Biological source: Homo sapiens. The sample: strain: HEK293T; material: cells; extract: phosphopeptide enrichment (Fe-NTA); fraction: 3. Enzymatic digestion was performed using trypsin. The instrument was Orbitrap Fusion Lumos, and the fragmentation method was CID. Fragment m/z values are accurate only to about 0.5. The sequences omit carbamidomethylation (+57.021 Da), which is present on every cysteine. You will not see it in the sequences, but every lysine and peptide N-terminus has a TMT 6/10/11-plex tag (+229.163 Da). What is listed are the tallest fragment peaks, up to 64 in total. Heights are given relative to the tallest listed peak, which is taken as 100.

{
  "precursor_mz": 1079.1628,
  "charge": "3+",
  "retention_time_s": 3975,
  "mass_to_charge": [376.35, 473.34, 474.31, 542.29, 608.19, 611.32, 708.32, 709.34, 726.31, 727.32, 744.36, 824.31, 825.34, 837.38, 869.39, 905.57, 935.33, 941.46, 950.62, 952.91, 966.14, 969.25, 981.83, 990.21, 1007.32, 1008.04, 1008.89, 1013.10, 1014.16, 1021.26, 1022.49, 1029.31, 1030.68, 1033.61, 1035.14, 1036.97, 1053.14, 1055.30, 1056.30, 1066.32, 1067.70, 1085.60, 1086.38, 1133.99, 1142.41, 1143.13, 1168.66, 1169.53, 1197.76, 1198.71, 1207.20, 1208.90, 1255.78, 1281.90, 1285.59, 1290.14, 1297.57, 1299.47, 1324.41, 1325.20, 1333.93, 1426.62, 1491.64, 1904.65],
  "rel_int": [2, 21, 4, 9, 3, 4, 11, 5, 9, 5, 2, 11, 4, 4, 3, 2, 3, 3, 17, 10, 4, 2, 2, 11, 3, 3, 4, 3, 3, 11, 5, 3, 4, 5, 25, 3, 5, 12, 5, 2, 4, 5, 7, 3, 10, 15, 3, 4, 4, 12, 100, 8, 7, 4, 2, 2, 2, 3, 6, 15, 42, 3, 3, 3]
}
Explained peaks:
376.35: y1+ +K
473.34: y2+ +P
824.31: y5+ +PSS[Phospho]
1066.32: y7+ +LE
905.57: y13++
869.39: b6+
1055.30: b8+ +AD
1168.66: b9+ +L
1297.57: b10+ +E
1426.62: b11+ +E
952.91: b15++
1021.26: b16++ +H
1085.60: b17++ +E
1142.41: b18++ +L
542.29: y3-H3PO4+
726.31: y5-H3PO4+
935.33: y6-H2O+
474.31: y2+ 13C
825.34: y5+ 13C
1056.30: b8+ 13C
Leading candidate: TAHNSEADLEESFNEHELEPSS[Phospho]PK (high); or TAHNSEADLEESFNEHELEPS[Phospho]SPK (very low)
Same sequence; the site is what is uncertain.
Mods: phosphorylation on S22; Molecular formula: C129[13C]8H210N33[15N]2O53P; Error: -2.9 ppm; Matched intensity: 26%; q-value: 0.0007; Protein: PHD finger protein 6 (PHF6, Q8IWS0); Position in protein: 134-157; Protein's organism: Homo sapiens; Residues the ladder does not order: T1-E6, A7-D8, S12-E15, P20-S22